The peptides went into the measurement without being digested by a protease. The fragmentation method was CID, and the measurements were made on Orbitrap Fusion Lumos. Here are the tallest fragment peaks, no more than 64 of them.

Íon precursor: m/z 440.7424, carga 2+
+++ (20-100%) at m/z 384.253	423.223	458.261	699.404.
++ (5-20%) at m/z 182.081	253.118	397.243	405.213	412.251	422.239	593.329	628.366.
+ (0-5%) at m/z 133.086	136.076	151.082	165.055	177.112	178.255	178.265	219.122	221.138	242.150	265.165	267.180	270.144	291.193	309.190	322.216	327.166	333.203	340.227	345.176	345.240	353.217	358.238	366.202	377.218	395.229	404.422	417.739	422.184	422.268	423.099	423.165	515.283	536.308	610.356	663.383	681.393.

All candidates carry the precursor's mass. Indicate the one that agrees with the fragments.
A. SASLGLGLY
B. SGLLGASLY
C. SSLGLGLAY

Option C.

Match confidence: very strong, 99%
Fragment ions:
- 136.076: imm. Y
- 182.081: y1
- 242.150: internal GLA
- 253.118: y2
- 270.144: b3-H2O
- 327.166: b4-H2O
- 345.176: b4
- 366.202: y3
- 405.213: y4-H2O
- 423.223: y4
- 458.261: b5
- 515.283: b6
- 536.308: y5
- 593.329: y6
- 610.356: b7-H2O
- 628.366: b7
- 681.393: b8-H2O
- 699.404: b8